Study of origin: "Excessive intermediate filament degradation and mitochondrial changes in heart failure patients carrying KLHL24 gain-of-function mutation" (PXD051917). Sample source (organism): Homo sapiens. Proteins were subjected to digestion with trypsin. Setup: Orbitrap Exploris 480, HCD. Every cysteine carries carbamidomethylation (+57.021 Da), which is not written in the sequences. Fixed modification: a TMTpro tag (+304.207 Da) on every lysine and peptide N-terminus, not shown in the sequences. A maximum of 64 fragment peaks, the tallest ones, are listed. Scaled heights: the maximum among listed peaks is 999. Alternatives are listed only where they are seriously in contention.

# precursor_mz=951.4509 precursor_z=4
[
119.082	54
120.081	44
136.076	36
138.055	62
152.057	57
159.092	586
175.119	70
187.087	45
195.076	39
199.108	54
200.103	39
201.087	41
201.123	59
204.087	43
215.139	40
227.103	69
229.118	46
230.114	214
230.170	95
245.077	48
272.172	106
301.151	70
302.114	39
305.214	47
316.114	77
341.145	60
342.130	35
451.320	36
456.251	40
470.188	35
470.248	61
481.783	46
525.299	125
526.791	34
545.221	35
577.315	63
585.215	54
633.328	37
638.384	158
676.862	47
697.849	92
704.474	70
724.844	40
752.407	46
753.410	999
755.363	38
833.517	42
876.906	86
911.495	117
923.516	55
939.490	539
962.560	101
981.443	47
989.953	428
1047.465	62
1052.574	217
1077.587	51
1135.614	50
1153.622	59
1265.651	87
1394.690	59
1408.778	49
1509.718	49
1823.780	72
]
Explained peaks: 753.410 -> b_4, 159.092 -> imm. W, 939.490 -> b_5, 989.953 -> y_14^2+, 1052.574 -> b_6, 230.114 -> internal-TQ, 638.384 -> b_3, 525.299 -> b_2, 911.495 -> a_5, 272.172 -> y_2, 962.560 -> y_5, 697.849 -> y_9^2+, 1265.651 -> y_8, 876.906 -> y_12^2+, 316.114 -> internal-AED, 704.474 -> y_3, 301.151 -> internal-TQA, 175.119 -> y_1, 227.103 -> internal-PE, 1047.465 -> y_15^2+, 341.145 -> internal-PEN, 201.123 -> internal-LD-CO, 1153.622 -> b_7, 1394.690 -> y_9, 585.215 -> internal-PENED, 199.108 -> internal-PE-CO, 1077.587 -> y_6, 1135.614 -> b_7-H2O, 1509.718 -> y_10, 245.077 -> internal-ED, 981.443 -> y_14-NH3^2+, 305.214 -> cleaved tag, 481.783 -> y_5^2+, 229.118 -> internal-LD, 833.517 -> y_4, 201.087 -> internal-AE, 215.139 -> internal-IT, 200.103 -> internal-QA, 302.114 -> internal-DW, 755.363 -> y_10^2+, 633.328 -> y_8^2+, 136.076 -> imm. Y, 470.188 -> internal-PENE, 342.130 -> internal-DPE
Ranked matches:
- GYLDWITQAEDIDPENEDEGMDEEKPR	0.99
Modifications: only the fixed ones; Chemical formula: C151[13C]14H250N36[15N]4O60S; Monoisotopic mass: 3801.7813 Da; Mass error: -1.8 ppm; Bonds covered: 18 of 26; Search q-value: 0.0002; Protein match: Voltage-dependent L-type calcium channel subunit alpha-1C (CACNA1C, Q13936); Residues: 436-462; Species: Homo sapiens; Precursor neutral mass: 3801.774 Da